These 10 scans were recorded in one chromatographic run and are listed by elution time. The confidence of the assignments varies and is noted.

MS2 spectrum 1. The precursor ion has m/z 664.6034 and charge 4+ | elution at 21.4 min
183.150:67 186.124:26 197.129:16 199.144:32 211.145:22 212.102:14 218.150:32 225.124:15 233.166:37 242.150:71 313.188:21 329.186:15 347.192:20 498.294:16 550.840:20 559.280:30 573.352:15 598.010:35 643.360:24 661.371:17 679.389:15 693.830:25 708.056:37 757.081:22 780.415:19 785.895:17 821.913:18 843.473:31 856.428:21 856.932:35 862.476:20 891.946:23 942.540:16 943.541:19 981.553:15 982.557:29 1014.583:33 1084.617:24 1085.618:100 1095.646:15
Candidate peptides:
1) VVGKNPTFVAAALN[+0.9840]GNHRFTPDEAK with an M+1 precursor	0.55
2) VVGKNPTFVAAALNGN[+0.9840]HRFTPDEAK with an M+1 precursor	0.20
3) VVGKNPTFVAAALNGNHRFTPDEAK with an M+2 precursor	0.10
Either deamidation, or the instrument picked a heavier isotope.
Measured neutral mass: 2654.384 Da (M+1 peak)
Fragment matches (top candidate):
- b_11 isotope, 1085.62
- internal VAA, 242.15
- y_16(2+), 856.93
- y_2, 218.15
- b_2, 199.14
- b_8, 843.47
- y_5, 559.28
- y_12(2+), 693.83
- b_11, 1084.62
- internal VAAA, 313.19
- y_3, 347.19
- b_9 isotope, 943.54
- y_14(2+), 785.90
- b_9, 942.54
- y_3-H2O, 329.19

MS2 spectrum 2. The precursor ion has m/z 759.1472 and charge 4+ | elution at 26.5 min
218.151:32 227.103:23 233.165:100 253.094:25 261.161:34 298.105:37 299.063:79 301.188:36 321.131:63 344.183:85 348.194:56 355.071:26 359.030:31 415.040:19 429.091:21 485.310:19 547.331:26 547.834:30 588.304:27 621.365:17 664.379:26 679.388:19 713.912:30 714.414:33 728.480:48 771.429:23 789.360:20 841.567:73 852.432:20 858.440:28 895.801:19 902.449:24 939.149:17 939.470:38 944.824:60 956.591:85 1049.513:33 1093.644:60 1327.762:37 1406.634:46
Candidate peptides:
1) TVFIQTRNSSDNQDVSFHDLGARLIAK with an M+1 precursor	0.80
2) none of these	0.20
Measured neutral mass: 3032.560 Da (M+1 peak)
Fragment matches:
- y_9, 956.59
- y_8, 841.57
- y_25(3+), 944.82
- y_10, 1093.64
- b_3, 348.19
- y_7, 728.48
- y_12, 1327.76
- y_13(2+) isotope, 714.41
- y_2, 218.15
- y_10(2+) isotope, 547.83
- y_13(2+), 713.91
- y_10(2+), 547.33
- y_12(2+), 664.38
- y_14(2+), 771.43
- y_24(3+), 895.80
- b_25(3+), 939.15

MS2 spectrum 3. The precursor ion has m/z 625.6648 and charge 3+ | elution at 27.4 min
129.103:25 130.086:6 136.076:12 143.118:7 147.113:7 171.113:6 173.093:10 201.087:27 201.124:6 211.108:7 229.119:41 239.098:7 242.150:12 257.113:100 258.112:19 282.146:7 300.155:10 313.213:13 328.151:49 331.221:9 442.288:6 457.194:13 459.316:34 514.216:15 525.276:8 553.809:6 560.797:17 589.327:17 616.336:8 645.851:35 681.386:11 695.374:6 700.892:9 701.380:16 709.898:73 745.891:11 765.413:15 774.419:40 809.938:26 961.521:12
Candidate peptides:
1) [+27.9949]-DIAEGLAAQGFTVDRRK	0.90
Error: +4.2 ppm | Bond coverage: 8 of 16 | Measured neutral mass: 1873.973 Da
Fragment matches:
- b_2, 257.11
- y_13(2+), 709.90
- b_3, 328.15
- a_2, 229.12
- y_14(2+), 774.42
- y_3, 459.32
- internal AE, 201.09
- y_15(2+), 809.94
- y_1-H2O, 129.10
- y_10(2+), 589.33
- y_13-NH3(2+), 701.38
- b_5, 514.22
- y_14-H2O(2+), 765.41
- b_4, 457.19
- y_8-NH3, 961.52
- internal GLA, 242.15
- y_12(2+), 681.39
- internal AE-CO, 173.09
- a_3, 300.16
- y_13-H2O(2+), 700.89
- y_11-NH3(2+), 616.34
- y_1, 147.11
- internal GL-CO, 143.12
- y_9(2+), 553.81
- y_3-NH3, 442.29
- internal GL, 171.11
- y_1-NH3, 130.09
- internal TV, 201.12

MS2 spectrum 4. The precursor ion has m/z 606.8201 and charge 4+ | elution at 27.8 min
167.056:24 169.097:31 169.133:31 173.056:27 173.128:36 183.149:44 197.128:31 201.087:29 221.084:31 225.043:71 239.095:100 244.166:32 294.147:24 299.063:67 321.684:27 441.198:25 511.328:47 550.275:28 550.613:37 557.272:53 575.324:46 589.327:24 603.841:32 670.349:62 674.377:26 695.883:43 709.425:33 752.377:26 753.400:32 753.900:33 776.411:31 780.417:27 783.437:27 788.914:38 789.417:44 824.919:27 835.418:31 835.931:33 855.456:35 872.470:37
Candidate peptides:
1) DGIDRLIADTM[+15.9949]IEQRSLRPAH with an M+1 precursor	0.85
2) none of these	0.15
Bond coverage: 5 of 20 | Measured neutral mass: 2423.251 Da (M+1 peak)
Fragment matches:
- b_6, 670.35
- b_5, 557.27
- y_10(2+), 603.84
- b_2, 173.06
- b_7, 783.44

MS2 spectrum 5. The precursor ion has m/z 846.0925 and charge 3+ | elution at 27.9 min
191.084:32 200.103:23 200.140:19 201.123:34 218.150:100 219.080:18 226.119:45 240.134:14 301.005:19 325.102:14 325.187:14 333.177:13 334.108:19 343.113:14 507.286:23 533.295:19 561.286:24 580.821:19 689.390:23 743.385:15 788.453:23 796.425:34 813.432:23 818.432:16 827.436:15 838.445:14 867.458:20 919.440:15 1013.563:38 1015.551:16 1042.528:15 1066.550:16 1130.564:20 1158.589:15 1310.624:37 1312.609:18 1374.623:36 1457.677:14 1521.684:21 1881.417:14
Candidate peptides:
1) M[+15.9949]ADLDVRVVDEDFPQVKEVDAK with an M+2 precursor	0.90
Bond coverage: 9 of 21 | Measured neutral mass: 2535.256 Da (M+2 peak)
Fragment matches:
- y_2, 218.15
- internal PQ, 226.12
- y_9, 1013.56
- b_12-CH4SO, 1310.62
- b_12, 1374.62
- y_2-NH3, 201.12
- a_2, 191.08
- y_5, 561.29
- y_6, 689.39
- y_9(2+), 507.29
- y_7, 788.45
- b_13, 1521.68
- y_10(2+), 580.82
- y_2-H2O, 200.14
- b_3, 334.11
- b_2, 219.08
- b_10-CH4SO, 1066.55
- y_20(2+), 1158.59
- internal PQV, 325.19
- y_3, 333.18

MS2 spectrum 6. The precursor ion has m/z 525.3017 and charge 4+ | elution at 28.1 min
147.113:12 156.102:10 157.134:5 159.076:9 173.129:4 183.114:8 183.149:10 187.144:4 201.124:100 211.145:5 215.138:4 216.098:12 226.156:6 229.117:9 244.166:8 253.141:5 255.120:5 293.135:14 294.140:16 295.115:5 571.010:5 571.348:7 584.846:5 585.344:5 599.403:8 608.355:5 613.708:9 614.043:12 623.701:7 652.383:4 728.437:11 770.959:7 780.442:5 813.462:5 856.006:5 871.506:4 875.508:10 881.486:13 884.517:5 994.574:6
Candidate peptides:
1) DITGGLPRVAELFEARKPK with an M+1 precursor	0.99
Bond coverage: 9 of 18 | Measured neutral mass: 2097.178 Da (M+1 peak)
Fragment matches:
- a_2, 201.12
- internal TGG, 216.10
- y_1, 147.11
- y_6, 728.44
- y_7, 875.51
- internal LP-CO, 183.15
- b_2, 229.12
- internal TG, 159.08
- y_2, 244.17
- y_5, 599.40
- y_15(3+) isotope, 571.35
- y_13(2+), 770.96
- y_17(3+), 623.70
- y_2-H2O, 226.16
- y_15(3+), 571.01
- internal LP, 211.15
- y_16(2+), 884.52
- y_15(2+), 856.01
- internal IT-CO, 187.14
- internal IT, 215.14

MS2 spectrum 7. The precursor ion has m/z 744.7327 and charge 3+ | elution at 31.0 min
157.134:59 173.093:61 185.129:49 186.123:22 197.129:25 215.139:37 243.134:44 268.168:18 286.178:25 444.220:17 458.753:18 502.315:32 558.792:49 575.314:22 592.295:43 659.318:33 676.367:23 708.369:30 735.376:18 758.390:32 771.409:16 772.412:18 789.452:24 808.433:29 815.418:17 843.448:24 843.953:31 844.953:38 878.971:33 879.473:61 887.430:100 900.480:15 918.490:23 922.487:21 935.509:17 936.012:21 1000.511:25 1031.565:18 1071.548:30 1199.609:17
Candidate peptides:
1) REELMVEIAQLELTGKDGAK with an M+2 precursor	0.99
Bond coverage: 10 of 19 | Measured neutral mass: 2231.176 Da (M+2 peak)
Fragment matches:
- b_7, 887.43
- b_5, 659.32
- b_6, 758.39
- y_16-NH3(2+) isotope, 843.95
- b_9, 1071.55
- b_8, 1000.51
- y_16-NH3(2+), 843.45
- y_8, 789.45
- y_7, 676.37
- y_9, 918.49
- y_6, 575.31
- y_10, 1031.57
- y_8-NH3, 772.41
- b_10, 1199.61
- b_7(2+), 444.22
- y_9-H2O, 900.48

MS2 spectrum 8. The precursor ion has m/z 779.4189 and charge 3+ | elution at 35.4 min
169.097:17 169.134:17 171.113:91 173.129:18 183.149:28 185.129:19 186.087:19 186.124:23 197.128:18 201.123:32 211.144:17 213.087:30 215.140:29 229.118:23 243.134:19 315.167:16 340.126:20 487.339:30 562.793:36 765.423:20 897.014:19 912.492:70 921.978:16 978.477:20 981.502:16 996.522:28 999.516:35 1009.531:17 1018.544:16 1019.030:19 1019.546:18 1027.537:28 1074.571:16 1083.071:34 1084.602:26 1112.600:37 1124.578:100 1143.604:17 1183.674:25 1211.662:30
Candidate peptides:
1) AVEEDVIRSLVPDFYDRAIK with an M+1 precursor	0.90
Bond coverage: 9 of 19 | Measured neutral mass: 2335.235 Da (M+1 peak)
Fragment matches:
- y_9, 1124.58
- b_2, 171.11
- b_8, 912.49
- b_10, 1112.60
- y_9(2+), 562.79
- b_9, 999.52
- y_18(2+), 1083.07
- internal SL, 201.12
- b_11, 1211.66
- y_4, 487.34
- internal PD, 213.09
- y_8, 1027.54
- a_10, 1084.60
- a_11, 1183.67
- internal VE, 229.12
- y_6, 765.42
- internal AI, 185.13
- internal VP, 197.13
- internal SL-CO, 173.13
- y_17-H2O(2+), 1009.53
- internal VP-CO, 169.13
- b_9-H2O, 981.50
- y_18-NH3(2+), 1074.57
- y_17(2+), 1018.54

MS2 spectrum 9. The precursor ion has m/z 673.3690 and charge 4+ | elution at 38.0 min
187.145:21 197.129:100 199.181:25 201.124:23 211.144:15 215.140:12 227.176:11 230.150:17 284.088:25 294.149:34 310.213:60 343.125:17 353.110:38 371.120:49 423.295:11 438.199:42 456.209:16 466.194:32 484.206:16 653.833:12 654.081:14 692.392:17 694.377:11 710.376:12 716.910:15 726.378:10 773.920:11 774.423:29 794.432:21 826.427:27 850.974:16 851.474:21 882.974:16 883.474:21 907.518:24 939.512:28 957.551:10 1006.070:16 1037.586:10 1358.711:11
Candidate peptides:
1) EGDSIIPVIITVYKDRSFTFIM[+15.9949]K with an M+2 precursor	0.60
2) none of these	0.40
Measured neutral mass: 2689.447 Da (M+2 peak)
Fragment matches:
- internal IPV, 310.21
- b_4-H2O, 371.12
- y_2, 294.15
- y_15(2+), 939.51
- y_13(2+), 826.43
- b_3-H2O, 284.09
- y_15-CH4SO(2+), 907.52
- y_14-CH4SO(2+) isotope, 851.47
- y_13-CH4SO(2+), 794.43
- y_14(2+) isotope, 883.47
- y_2-CH4SO, 230.15
- y_14(2+), 882.97
- b_5-H2O, 484.21
- y_14-CH4SO(2+), 850.97
- internal IIPV, 423.30
- y_11-CH4SO(2+), 694.38
- y_11(2+), 726.38
- b_10, 1037.59

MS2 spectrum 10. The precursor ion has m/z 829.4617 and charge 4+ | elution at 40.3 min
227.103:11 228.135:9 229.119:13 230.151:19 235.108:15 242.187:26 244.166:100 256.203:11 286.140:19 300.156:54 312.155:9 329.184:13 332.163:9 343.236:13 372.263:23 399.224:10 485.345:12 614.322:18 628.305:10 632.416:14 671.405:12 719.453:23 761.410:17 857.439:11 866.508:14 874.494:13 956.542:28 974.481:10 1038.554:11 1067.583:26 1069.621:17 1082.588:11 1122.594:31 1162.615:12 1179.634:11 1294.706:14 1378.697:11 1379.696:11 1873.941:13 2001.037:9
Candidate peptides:
1) IGEVSQLTKLPAYVLRFWESEFSFLKPK with an M+2 precursor	0.90
Bond coverage: 13 of 27 | Measured neutral mass: 3313.818 Da (M+2 peak)
Fragment matches:
- y_2, 244.17
- b_3, 300.16
- y_18(2+), 1122.59
- b_9, 956.54
- internal KL, 242.19
- y_3, 372.26
- y_6, 719.45
- internal GEV, 286.14
- internal TK, 230.15
- b_6, 614.32
- b_10, 1069.62
- internal AY, 235.11
- y_5, 632.42
- y_7, 866.51
- internal EV, 229.12
- internal LTK, 343.24
- internal SQL, 329.18
- y_4, 485.35
- y_9, 1082.59
- y_11-H2O, 1379.70
- y_16(2+), 1038.55
- b_4, 399.22
- internal PAY, 332.16

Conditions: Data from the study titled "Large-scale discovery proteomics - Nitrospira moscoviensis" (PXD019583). The biological source of the sample is Nitrospira moscoviensis. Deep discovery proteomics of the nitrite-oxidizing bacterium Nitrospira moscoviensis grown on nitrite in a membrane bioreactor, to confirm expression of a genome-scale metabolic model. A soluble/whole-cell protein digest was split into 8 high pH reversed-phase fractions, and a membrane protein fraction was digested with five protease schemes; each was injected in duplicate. Recorded for this sample: strain: M-1; genome: NZ_CP011801.1; material: cells; medium: NOB mineral salts medium with nitrite; setting: membrane bioreactor, steady state; extract: membrane protein fraction (DDM solubilised). The digesting enzyme was trypsin. For these measurements the instrument was Q Exactive.